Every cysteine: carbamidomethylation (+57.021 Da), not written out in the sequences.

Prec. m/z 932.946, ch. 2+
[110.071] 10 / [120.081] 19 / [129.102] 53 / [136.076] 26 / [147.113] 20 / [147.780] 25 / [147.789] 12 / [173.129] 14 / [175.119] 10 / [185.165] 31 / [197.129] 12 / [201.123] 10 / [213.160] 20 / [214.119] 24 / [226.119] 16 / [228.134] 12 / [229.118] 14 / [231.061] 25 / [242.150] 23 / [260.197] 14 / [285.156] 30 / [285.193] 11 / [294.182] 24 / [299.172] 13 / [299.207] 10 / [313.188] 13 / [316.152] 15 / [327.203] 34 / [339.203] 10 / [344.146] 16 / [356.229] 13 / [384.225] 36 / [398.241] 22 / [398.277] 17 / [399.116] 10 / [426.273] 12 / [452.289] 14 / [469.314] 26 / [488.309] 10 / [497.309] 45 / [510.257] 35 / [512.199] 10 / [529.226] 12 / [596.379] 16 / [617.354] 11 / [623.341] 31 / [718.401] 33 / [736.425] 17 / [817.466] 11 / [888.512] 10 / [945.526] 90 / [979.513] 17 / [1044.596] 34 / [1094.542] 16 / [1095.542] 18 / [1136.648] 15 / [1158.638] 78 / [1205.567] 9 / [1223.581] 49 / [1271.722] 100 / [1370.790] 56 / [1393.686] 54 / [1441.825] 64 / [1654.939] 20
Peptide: N(deam)DLQGIEDNEILSEFK
Certainty: 99%
Modifications: deamidation on N1
Calculated mass: 1863.8738 Da
Cleavages seen: 12 of 15
Neutral mass: 1863.877 Da
Residues the ladder does not order: N1-D2, N9-E10, S13-E14
Fragment ions:
[110.071] 10 <?> / [120.081] 19 <imm. F> / [129.102] 53 <y1-18> / [136.076] 26 <?> / [147.113] 20 <y1> / [147.780] 25 <?> / [147.789] 12 <?> / [173.129] 14 <?> / [175.119] 10 <?> / [185.165] 31 <?> / [197.129] 12 <?> / [201.123] 10 <?> / [213.160] 20 <?> / [214.119] 24 <?> / [226.119] 16 <?> / [228.134] 12 <?> / [229.118] 14 <?> / [231.061] 25 <b2> / [242.150] 23 <?> / [260.197] 14 <?> / [285.156] 30 <?> / [285.193] 11 <?> / [294.182] 24 <y2> / [299.172] 13 <internal LQG> / [299.207] 10 <?> / [313.188] 13 <?> / [316.152] 15 <a3> / [327.203] 34 <?> / [339.203] 10 <?> / [344.146] 16 <b3> / [356.229] 13 <?> / [384.225] 36 <?> / [398.241] 22 <?> / [398.277] 17 <?> / [399.116] 10 <?> / [426.273] 12 <?> / [452.289] 14 <?> / [469.314] 26 <?> / [488.309] 10 <?> / [497.309] 45 <?> / [510.257] 35 <y4> / [512.199] 10 <b5-17> / [529.226] 12 <b5> / [596.379] 16 <?> / [617.354] 11 <?> / [623.341] 31 <y5> / [718.401] 33 <?> / [736.425] 17 <y6> / [817.466] 11 <?> / [888.512] 10 <?> / [945.526] 90 <?> / [979.513] 17 <y8> / [1044.596] 34 <?> / [1094.542] 16 <y9> / [1095.542] 18 <y9+i> / [1136.648] 15 <?> / [1158.638] 78 <?> / [1205.567] 9 <y10-18> / [1223.581] 49 <y10> / [1271.722] 100 <?> / [1370.790] 56 <?> / [1393.686] 54 <y12> / [1441.825] 64 <?> / [1654.939] 20 <?>

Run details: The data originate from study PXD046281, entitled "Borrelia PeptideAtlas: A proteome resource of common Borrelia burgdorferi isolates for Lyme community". Sampled organism(s): Borreliella burgdorferi. Recorded for this sample: run type: fraction series; strain: B31-5A4; extract: total proteome, high pH reversed-phase fractionation; fraction: fraction 9.